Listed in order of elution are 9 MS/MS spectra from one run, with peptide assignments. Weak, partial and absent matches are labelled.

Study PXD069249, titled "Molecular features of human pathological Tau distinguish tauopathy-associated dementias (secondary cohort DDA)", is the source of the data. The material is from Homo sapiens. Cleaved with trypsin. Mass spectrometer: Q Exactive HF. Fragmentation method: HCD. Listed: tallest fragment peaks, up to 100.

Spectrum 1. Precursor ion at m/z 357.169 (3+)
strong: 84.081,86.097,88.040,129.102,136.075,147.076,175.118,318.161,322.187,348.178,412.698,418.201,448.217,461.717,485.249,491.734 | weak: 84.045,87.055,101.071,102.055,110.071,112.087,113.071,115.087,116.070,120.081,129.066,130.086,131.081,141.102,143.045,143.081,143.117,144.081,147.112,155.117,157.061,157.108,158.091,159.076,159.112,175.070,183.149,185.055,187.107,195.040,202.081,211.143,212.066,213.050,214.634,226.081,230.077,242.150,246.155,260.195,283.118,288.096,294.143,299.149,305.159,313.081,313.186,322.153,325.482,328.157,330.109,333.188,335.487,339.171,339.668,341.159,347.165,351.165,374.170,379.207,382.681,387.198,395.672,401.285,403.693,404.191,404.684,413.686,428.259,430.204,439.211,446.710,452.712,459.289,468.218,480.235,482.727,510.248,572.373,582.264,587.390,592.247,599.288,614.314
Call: SSAEVIAQAR, carrying a calcium ion in place of two protons (+37.947 Da) at an undetermined site
How sure: 0.85
Taxon: Homo sapiens
Fragment annotation:
  84.05 Imm-Q-NH3
  86.10 Imm-L/I
  101.07 Imm-Q
  112.09 Imm-R-NH3
  147.08 a2
  157.06 b2-H2O
  157.11 y1-H2O
  158.09 y1-NH3
  175.07 b2
  175.12 y1
  246.16 y2
  299.15 y8^3
  313.19 int IAQ
  328.16 y9^3
  351.17 precursor-H2O^3
  403.69 y7-H2O^2
  412.70 y7^2
  439.21 y8-H2O^2
  448.22 y8^2
  482.73 y9-H2O^2
  491.73 y9^2

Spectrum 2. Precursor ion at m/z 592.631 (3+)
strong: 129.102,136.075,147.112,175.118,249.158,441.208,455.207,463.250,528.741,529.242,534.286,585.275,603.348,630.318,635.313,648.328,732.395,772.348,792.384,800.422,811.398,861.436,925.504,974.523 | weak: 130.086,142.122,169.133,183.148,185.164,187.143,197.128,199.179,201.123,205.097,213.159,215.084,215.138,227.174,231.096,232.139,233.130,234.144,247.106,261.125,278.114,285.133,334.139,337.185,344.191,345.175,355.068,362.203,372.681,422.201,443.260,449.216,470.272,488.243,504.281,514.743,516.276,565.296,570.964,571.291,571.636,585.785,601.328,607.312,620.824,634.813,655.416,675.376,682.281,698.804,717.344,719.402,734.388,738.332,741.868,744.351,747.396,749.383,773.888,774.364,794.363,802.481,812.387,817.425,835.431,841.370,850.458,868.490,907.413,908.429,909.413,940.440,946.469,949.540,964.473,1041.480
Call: KFVEVMTEYNATQSK isolated at M+1
How sure: 0.90
Chemical formula: C78H123N19O26S; Calculated monoisotopic mass: 1773.8607 Da; Backbone bonds with an ion: 11 of 14
Fragment annotation:
  129.10 y1-H2O
  130.09 y1-NH3
  136.08 Imm-Y
  147.11 y1
  234.14 y2
  344.19 y3-H2O
  345.18 y3-NH3
  362.20 y3
  463.25 y4
  504.28 b4
  516.28 y5-H2O
  534.29 y5
  603.35 b5
  630.32 y6-H2O
  648.33 y6
  734.39 b6
  794.36 y7-NH3
  811.40 y7
  817.43 b7-H2O
  835.43 b7
  940.44 y8
  946.47 b8-H2O
  964.47 b8
  1041.48 y9

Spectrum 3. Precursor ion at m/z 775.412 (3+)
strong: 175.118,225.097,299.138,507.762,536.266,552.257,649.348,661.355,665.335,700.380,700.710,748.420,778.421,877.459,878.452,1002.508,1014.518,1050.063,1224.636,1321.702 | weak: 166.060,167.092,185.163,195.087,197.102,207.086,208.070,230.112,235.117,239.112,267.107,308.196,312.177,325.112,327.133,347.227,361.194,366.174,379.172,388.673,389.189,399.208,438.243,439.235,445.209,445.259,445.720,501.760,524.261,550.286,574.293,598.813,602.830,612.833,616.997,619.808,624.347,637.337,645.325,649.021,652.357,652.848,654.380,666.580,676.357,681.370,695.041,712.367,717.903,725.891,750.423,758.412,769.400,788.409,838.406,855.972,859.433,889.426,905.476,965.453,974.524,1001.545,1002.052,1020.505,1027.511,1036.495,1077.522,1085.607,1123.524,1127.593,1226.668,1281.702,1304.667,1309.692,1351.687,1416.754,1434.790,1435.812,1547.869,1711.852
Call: unassigned

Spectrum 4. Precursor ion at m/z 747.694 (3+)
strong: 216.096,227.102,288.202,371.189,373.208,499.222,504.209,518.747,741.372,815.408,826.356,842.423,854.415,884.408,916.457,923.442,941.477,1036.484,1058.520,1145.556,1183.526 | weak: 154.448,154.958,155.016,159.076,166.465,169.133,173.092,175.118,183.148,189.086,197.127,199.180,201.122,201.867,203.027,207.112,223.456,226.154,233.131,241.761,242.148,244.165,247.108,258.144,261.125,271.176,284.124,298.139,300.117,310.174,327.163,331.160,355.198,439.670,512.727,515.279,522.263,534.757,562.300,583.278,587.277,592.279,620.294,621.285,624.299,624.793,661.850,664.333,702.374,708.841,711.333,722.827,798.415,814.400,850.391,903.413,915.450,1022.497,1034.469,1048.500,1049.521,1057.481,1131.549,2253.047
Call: none found

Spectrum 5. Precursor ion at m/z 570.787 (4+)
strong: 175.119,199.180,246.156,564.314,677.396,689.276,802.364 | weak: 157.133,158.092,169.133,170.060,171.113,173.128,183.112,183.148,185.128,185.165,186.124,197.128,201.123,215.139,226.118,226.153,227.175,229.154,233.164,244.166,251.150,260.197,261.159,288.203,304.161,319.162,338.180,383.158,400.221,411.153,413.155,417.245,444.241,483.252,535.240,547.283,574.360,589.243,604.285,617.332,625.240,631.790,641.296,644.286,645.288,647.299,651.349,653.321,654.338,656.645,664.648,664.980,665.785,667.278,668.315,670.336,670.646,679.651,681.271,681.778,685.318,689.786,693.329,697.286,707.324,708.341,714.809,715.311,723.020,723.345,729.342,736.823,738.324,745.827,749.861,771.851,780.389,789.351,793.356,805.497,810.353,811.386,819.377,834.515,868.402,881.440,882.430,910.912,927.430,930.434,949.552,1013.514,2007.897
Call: IIAEGANGPTTPEADKIFLER, carrying a potassium ion in place of a proton (+37.956 Da) at an undetermined site
How sure: 0.90
Fragment annotation:
  157.13 int IA-CO
  158.09 y1-NH3
  175.12 y1
  185.13 int IA
  199.18 a2
  227.18 b2
  233.16 int IF-CO
  261.16 int IF
  304.16 y2
  400.22 y3-NH3
  417.25 y3
  547.28 y4-NH3
  564.31 y4
  651.35 b7-H2O
  677.40 y5
  685.32 y19^3
  723.02 y20^3
  729.34 y12^2
  793.36 b16-H2O^2
  802.36 b16^2
  805.50 y6
  927.43 y17^2

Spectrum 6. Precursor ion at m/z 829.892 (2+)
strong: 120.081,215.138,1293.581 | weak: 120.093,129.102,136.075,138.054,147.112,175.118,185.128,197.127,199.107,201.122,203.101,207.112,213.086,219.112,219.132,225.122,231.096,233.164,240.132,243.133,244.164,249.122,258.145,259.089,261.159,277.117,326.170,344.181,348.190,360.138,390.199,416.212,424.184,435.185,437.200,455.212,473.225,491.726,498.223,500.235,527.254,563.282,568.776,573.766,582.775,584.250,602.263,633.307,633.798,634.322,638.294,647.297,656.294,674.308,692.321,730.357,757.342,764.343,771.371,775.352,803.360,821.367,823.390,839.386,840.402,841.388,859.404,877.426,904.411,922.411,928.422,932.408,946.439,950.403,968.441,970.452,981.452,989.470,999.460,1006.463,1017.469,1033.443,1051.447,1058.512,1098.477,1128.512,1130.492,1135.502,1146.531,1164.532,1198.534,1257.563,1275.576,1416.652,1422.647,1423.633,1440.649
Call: ELTEEKESAFEFLS
How sure: 0.99
Chemical formula: C74H111N15O28; Calculated monoisotopic mass: 1657.7723 Da; Backbone bonds with an ion: 11 of 13; Taxon: Homo sapiens
Fragment annotation:
  120.08 Imm-F
  201.12 y2-H2O
  203.10 int TE-CO
  213.09 int TE-H2O
  215.14 a2
  219.11 int AF
  219.13 y2
  225.12 b2-H2O
  231.10 int TE
  233.16 int FL-CO
  240.13 int EK-H2O
  243.13 b2
  249.12 int FE-CO
  258.15 int EK
  259.09 int EE
  261.16 int FL
  277.12 int FE
  326.17 b3-H2O
  344.18 b3
  348.19 y3-H2O
  360.14 int TEE
  390.20 int EFL
  416.21 int KESA
  424.18 int FEF
  435.19 int ESAF
  455.21 b4-H2O
  473.23 b4
  500.24 b9-H2O^2
  573.77 b10-H2O^2
  582.78 b10^2
  584.25 b5-H2O
  602.26 b5
  638.29 b11-H2O^2
  647.30 b11^2
  730.36 b6
  821.37 precursor-NH3^2
  841.39 b7-H2O
  859.40 b7
  928.42 b8-H2O
  946.44 b8
  989.47 a9
  999.46 b9-H2O
  1017.47 b9
  1146.53 b10-H2O
  1164.53 b10
  1275.58 b11-H2O
  1293.58 b11
  1416.65 y12
  1422.65 b12-H2O
  1423.63 b12-NH3
  1440.65 b12

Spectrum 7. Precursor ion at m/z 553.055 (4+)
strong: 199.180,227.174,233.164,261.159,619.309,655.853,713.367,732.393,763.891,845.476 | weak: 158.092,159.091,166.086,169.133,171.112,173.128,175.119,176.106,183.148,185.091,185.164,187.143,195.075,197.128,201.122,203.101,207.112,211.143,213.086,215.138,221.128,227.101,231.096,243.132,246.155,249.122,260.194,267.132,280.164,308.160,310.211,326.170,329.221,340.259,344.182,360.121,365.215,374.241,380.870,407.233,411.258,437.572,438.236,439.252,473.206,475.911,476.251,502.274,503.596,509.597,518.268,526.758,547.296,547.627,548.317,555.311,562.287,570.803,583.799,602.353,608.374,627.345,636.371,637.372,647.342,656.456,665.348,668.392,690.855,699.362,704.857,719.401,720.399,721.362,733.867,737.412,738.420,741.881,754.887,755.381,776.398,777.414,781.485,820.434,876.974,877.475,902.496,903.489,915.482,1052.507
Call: ETLILITN(+0.98)GLHARGYGPLGGR
How sure: 0.99
Chemical formula: C98H161N29O29; Calculated monoisotopic mass: 2208.2015 Da; Backbone bonds with an ion: 12 of 20; Taxon: Homo sapiens
Fragment annotation:
  158.09 y1-NH3
  175.12 y1
  203.10 a2
  213.09 b2-H2O
  231.10 b2
  326.17 b3-H2O
  340.26 int LIL
  344.18 b3
  380.87 y11^3
  437.57 y13^3
  439.25 b4-H2O
  475.91 y14^3
  502.27 y10^2
  509.60 y15^3
  547.30 y16^3
  562.29 y11-NH3^2
  570.80 y11^2
  627.35 y12^2
  647.34 y13-NH3^2
  655.85 y13^2
  704.86 y14-NH3^2
  713.37 y14^2
  737.41 b14-NH3^2
  754.89 y15-H2O^2
  755.38 y15-NH3^2
  763.89 y15^2
  776.40 y8
  820.43 y16^2
  876.97 y17^2
  877.48 y17^2 13C
  915.48 y9-NH3

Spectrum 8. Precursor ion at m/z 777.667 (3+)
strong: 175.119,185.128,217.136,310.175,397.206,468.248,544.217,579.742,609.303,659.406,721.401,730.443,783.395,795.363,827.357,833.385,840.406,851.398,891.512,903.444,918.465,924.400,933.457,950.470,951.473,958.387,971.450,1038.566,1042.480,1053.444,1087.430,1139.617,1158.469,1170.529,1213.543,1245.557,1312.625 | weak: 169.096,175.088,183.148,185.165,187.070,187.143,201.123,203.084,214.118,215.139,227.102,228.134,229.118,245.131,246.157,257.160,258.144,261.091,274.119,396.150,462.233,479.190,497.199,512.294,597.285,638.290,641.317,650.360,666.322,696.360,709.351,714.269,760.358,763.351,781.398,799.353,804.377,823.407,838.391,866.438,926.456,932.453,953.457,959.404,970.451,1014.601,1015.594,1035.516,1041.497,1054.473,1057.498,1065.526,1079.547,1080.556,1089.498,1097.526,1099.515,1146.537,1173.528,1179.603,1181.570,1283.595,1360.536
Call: AS(+27.99)SHSTDLMEAMAMGSVEASYK
How sure: 0.55
Other possibilities: ASS(+27.99)HSTDLMEAMAMGSVEASYK, probability 0.10; ASSHS(+27.99)TDLMEAMAMGSVEASYK, probability 0.10; ASSHST(+27.99)DLMEAMAMGSVEASYK, probability 0.05
The site of the modification is ambiguous.
Taxon: Homo sapiens
Fragment annotation, assuming the first:
  187.07 b2
  274.12 int AMA
  310.18 y2
  397.21 y3
  468.25 y4
  544.22 b10^2
  579.74 b11^2
  597.29 y5
  696.36 y6
  714.27 b7
  783.40 y7
  799.35 a8
  827.36 b8
  840.41 y8
  953.46 y9-H2O
  958.39 b9
  971.45 y9
  1042.48 y10
  1087.43 b10
  1158.47 b11
  1173.53 y11
  1360.54 b13

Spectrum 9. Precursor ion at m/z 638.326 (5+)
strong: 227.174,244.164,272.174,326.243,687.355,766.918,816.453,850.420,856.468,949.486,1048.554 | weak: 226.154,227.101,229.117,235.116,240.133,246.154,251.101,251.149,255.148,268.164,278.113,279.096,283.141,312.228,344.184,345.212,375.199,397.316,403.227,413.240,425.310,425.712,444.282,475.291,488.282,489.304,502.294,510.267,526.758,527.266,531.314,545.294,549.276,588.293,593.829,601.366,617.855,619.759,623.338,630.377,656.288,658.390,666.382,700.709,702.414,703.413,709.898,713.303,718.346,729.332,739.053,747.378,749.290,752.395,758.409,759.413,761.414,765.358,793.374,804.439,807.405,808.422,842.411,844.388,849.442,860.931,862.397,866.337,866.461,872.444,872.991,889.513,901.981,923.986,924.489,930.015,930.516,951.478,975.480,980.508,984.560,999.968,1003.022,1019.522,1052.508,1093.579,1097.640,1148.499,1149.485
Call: WIQEHPEC(+71.04)AYNLVNSPHLKPAWVLDR isolated at M+1
How sure: 0.95
Chemical formula: C146H216N40O39S; Calculated monoisotopic mass: 3185.5869 Da; Backbone bonds with an ion: 13 of 25; Taxon: Homo sapiens
Fragment annotation:
  272.17 a2
  403.23 y3
  502.29 y4
  617.86 y10^2
  666.38 y11^2
  709.90 y12^2
  713.30 b11-NH3^2
  749.29 int PEC(+71.04)AYN
  758.41 y13-NH3^2
  759.41 y6
  766.92 y13^2
  816.45 y14^2
  856.47 y7
  872.99 y15^2
  930.02 y16^2
  930.52 y16^2 13C
  984.56 y8
  1003.02 y17-NH3^2
  1097.64 y9